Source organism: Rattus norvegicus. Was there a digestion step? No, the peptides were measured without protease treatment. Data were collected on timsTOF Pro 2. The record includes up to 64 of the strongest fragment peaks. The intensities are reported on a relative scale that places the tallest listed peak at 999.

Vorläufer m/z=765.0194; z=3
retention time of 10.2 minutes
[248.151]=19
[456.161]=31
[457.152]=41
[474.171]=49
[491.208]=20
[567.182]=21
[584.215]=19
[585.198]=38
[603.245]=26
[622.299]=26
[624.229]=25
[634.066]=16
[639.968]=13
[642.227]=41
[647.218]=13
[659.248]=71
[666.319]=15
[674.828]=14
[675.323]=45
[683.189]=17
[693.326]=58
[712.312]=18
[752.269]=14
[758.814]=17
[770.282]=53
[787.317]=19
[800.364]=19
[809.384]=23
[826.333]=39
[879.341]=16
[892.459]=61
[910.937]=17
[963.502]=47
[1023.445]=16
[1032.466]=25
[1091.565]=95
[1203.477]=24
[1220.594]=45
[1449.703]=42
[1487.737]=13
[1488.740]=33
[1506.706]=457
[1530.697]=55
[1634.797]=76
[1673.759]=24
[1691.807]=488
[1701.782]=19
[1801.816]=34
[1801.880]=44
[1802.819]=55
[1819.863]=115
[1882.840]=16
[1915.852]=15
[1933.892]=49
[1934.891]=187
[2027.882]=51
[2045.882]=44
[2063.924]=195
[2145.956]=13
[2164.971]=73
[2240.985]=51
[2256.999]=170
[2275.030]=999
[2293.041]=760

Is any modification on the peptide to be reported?
No.

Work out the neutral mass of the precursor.
2292.036 Da, the result of (m/z minus 1.00728) times 3.

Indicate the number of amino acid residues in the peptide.
23 residues long.

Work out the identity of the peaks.
mz,ion
248.151,y2
456.161,b4-H2O
457.152,b4-NH3
474.171,b4
584.215,b5-H2O
585.198,b5-NH3
622.299,y6
642.227,b6-NH3
659.248,b6
666.319,y14-NH3++
674.828,y14++
675.323,y7-H2O
693.326,y7
770.282,b7-NH3
787.317,b7
809.384,y17-NH3++
826.333,b8-H2O
892.459,y9
963.502,y10
1023.445,b21++
1032.466,y21++
1091.565,y12
1220.594,y13
1449.703,y15
1488.740,y16-H2O
1506.706,y16
1634.797,y17
1673.759,y18-H2O
1691.807,y18
1801.880,y19-H2O
1802.819,y19-NH3
1819.863,y19
1934.891,y20
2027.882,b21-H2O
2045.882,b21
2063.924,y21
2164.971,y22
2293.041,prec

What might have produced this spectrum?
QTEDQGQGTQEGAAKAATASDTK
Confidence in the match: firm

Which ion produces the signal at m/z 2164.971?
At m/z 2164.971: y22, corresponding to the last 22 residues (TEDQGQGTQEGAAKAATASDTK), charge 1+.

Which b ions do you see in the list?
b4, b6, b7 and b21.

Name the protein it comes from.
APC membrane recruitment protein 2 (Amer2, A0A0G2JWK6), residues 388 to 410; number of other genes with the same peptide: 1.